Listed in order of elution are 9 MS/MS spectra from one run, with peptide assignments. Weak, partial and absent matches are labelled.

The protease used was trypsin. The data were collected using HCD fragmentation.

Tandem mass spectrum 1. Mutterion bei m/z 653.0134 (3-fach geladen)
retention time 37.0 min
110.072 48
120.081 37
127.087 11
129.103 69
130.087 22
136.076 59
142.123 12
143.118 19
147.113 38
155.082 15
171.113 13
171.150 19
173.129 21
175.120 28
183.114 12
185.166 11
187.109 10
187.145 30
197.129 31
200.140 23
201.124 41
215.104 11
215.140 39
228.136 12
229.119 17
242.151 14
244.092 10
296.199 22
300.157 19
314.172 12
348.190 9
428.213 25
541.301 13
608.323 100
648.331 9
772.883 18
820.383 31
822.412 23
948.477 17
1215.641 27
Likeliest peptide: LTVVDVDPGLKGDTAQGGSK [90%]
Precursor error: +1.0 ppm
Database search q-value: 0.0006
Ions assigned: 147.113 y1 +K | 348.190 y4 +GGS | 648.331 y7 +TAQ | 820.383 y9 +GD | 948.477 y10 +K | 1215.641 y13 +PGL | 608.323 y13²⁺ | 772.883 y16²⁺ +DVD | 822.412 y17²⁺ +V | 215.140 b2 +LT | 129.103 y1-H2O | 130.087 y1-NH3 | 197.129 b2-H2O | 296.199 b3-H2O | 187.145 a2 | 127.087 internal PG-CO | 143.118 internal GL-CO | 155.082 internal PG | 171.113 internal GL | 173.129 internal TV-CO | 183.114 internal TV-H2O | 187.109 internal VD-CO | 201.124 internal TV | 215.104 internal VD | 314.172 internal VVD

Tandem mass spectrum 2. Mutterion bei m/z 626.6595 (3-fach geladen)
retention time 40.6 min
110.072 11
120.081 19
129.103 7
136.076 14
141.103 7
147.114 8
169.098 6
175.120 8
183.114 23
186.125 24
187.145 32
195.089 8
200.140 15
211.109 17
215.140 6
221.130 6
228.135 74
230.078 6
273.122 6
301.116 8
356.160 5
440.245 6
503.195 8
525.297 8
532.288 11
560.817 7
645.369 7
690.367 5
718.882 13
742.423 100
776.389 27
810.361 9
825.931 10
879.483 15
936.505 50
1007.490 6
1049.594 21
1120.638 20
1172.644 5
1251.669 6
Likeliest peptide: INVN[Deamidated]GGAMALGHPLGATGAR [90%]
Precursor error: -0.6 ppm
Ions assigned: 175.120 y1 +R | 532.288 y6 | 645.369 y7 +L | 742.423 y8 +P | 879.483 y9 +H | 440.245 y9²⁺ | 936.505 y10 +G | 1049.594 y11 +L | 525.297 y11²⁺ | 1120.638 y12 +A | 560.817 y12²⁺ | 1251.669 y13 +M | 690.367 y15²⁺ +GA | 718.882 y16²⁺ +G | 776.389 y17²⁺ +N[Deamidated] | 825.931 y18²⁺ +V | 228.135 b2 +IN | 211.109 b2-NH3 | 200.140 a2 | 195.089 internal GH | 230.078 internal N[Deamidated]GG | 301.116 internal N[Deamidated]GGA | 110.072 imm(H)

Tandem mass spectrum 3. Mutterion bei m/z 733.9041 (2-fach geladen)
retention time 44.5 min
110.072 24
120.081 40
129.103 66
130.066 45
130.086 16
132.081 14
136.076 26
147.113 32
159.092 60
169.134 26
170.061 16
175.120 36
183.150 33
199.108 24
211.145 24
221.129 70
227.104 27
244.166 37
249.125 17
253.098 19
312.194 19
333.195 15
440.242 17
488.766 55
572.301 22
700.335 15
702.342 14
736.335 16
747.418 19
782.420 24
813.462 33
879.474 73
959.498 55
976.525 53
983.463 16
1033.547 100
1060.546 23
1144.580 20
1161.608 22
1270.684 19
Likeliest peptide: PVPITPDYGGPVVR [90%]
Precursor error: +0.5 ppm
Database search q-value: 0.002
Ions assigned: 175.120 y1 +R | 747.418 y7 | 959.498 y9 +PD | 1060.546 y10 +T | 1270.684 y12 +PI | 169.134 a2 | 136.076 imm(Y)

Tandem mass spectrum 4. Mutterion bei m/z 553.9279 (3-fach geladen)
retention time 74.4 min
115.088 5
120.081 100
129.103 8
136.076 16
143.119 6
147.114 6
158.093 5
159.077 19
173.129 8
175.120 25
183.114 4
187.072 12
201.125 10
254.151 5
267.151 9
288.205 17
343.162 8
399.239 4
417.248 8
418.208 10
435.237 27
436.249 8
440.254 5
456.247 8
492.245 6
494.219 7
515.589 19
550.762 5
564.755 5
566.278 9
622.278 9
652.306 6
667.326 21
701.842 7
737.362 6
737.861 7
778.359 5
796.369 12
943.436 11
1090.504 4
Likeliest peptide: DAAVLMVNYIDEIR with a calcium ion in place of two protons (+37.947 Da) (unlocalised) [40%]
Ions assigned: 175.120 y1 +R | 288.205 y2 +I | 417.248 y3 +E | 652.306 y10²⁺ | 701.842 y11²⁺ +V | 737.362 y12²⁺ +A | 515.589 y13³⁺ +A | 187.072 b2 +DA | 158.093 y1-NH3 | 399.239 y3-H2O | 159.077 a2 | 136.076 imm(Y) | 737.861 y12²⁺ 13C

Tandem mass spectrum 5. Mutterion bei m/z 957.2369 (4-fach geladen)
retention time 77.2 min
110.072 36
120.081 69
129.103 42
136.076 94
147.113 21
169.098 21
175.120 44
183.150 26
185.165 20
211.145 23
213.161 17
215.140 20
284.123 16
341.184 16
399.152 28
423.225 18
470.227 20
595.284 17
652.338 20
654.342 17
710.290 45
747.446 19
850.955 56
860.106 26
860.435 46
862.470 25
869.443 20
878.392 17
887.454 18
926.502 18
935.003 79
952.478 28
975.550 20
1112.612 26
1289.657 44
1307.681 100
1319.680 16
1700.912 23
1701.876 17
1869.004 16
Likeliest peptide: EGSITSIQAVYVPADDLT[Dehydrated]DPAPATTFAHLDATTVLSR [10%]; EGSITSIQAVYVPADDLTD[Dehydrated]PAPATTFAHLDATTVLSR [10%]; EGSITSIQAVYVPAD[Dehydrated]DLTDPAPATTFAHLDATTVLSR [10%]; EGSITSIQAVYVPADD[Dehydrated]LTDPAPATTFAHLDATTVLSR [10%]
Too few site-determining ions to place the modification firmly.
Ions assigned (top candidate): 175.120 y1 +R | 747.446 y7 | 862.470 y8 +D | 975.550 y9 +L | 1112.612 y10 +H | 1700.912 y16 | 850.955 y16²⁺ | 1869.004 y18 +PA | 935.003 y18²⁺ | 1289.657 y25²⁺ | 860.106 y25³⁺ | 887.454 b9 | 423.225 y8-NH3²⁺ | 926.502 y18-NH3²⁺ | 470.227 b5-H2O | 869.443 b9-H2O | 169.098 internal PA | 185.165 internal VL-CO | 213.161 internal VL | 215.140 internal IT | 341.184 internal APAT | 399.152 internal PADD | 110.072 imm(H) | 120.081 imm(F) | 136.076 imm(Y) | 860.435 y25³⁺ 13C

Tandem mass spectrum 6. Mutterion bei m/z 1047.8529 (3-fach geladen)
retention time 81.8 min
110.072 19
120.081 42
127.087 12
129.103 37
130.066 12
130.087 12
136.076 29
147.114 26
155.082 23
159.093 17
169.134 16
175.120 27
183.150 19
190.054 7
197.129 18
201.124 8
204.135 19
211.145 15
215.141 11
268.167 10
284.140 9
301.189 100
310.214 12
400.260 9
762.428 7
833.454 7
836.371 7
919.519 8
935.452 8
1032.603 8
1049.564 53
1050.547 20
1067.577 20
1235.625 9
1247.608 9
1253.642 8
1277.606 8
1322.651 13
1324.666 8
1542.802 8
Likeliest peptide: no confident match

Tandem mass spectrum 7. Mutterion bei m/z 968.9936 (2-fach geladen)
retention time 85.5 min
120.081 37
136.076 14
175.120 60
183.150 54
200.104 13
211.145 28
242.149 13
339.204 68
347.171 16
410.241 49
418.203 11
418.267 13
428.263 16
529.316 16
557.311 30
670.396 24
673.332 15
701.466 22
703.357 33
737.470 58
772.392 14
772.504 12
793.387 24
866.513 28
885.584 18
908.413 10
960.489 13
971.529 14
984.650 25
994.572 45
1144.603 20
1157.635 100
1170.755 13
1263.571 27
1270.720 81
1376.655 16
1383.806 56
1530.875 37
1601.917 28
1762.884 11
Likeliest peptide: LGFVDLLRDDFVEQDR [85%]
Precursor error: +1.9 ppm
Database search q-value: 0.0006
Ions assigned: 175.120 y1 +R | 418.203 y3 +QD | 793.387 y6 +FVE | 908.413 y7 +D | 703.357 y11²⁺ | 1144.603 b10 | 1762.884 b15 | 960.489 parent-NH3²⁺ | 120.081 imm(F)

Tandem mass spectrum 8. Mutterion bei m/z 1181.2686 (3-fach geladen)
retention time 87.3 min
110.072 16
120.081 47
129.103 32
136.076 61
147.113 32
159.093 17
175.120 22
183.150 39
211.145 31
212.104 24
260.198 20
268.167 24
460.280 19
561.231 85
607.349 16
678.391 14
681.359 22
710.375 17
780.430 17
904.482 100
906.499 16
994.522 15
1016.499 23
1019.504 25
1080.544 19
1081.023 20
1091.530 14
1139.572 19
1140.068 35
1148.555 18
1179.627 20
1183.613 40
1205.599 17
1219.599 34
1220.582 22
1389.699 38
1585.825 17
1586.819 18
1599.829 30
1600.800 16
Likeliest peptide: VAGGPLGEIVDPLYPGGSFDPLGLAEDPEAFAELK with an M+1 precursor [85%]
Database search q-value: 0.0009
Ions assigned: 147.113 y1 +K | 260.198 y2 +L | 460.280 y4 +AE | 607.349 y5 +F | 678.391 y6 +A | 904.482 y8 +PE | 1019.504 y9 +D | 1148.555 y10 +E | 1219.599 y11 +A | 1389.699 y13 +GL | 1599.829 y15 +PL | 1080.544 y21²⁺ | 681.359 b8 | 129.103 y1-H2O | 183.150 internal PL-CO | 211.145 internal PL | 212.104 internal GGP | 268.167 internal GPL | 561.231 internal PGGSFD | 120.081 imm(F) | 136.076 imm(Y)

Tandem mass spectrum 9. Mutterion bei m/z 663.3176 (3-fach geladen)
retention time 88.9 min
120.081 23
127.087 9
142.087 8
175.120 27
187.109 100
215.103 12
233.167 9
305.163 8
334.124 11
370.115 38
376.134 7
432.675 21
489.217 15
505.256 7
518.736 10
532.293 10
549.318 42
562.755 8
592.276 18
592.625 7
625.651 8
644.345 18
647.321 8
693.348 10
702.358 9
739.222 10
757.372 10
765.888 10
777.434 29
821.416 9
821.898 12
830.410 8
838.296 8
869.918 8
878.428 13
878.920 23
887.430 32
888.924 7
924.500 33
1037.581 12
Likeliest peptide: DVNEQDVLLFIDNIFR + a calcium ion in place of two protons (+37.947 Da) (site open) [90%]
Ions assigned: 175.120 y1 +R | 549.318 y4 +NIF | 777.434 y6 +ID | 924.500 y7 +F | 1037.581 y8 +L | 830.410 y13²⁺ | 887.430 y14²⁺ +N | 215.103 b2 +DV | 739.222 b6 | 838.296 b7 +V | 305.163 y2-NH3 | 532.293 y4-NH3 | 647.321 y5-NH3 | 821.898 y13-NH3²⁺ | 878.428 y14-H2O²⁺ | 878.920 y14-NH3²⁺ | 187.109 a2 | 120.081 imm(F)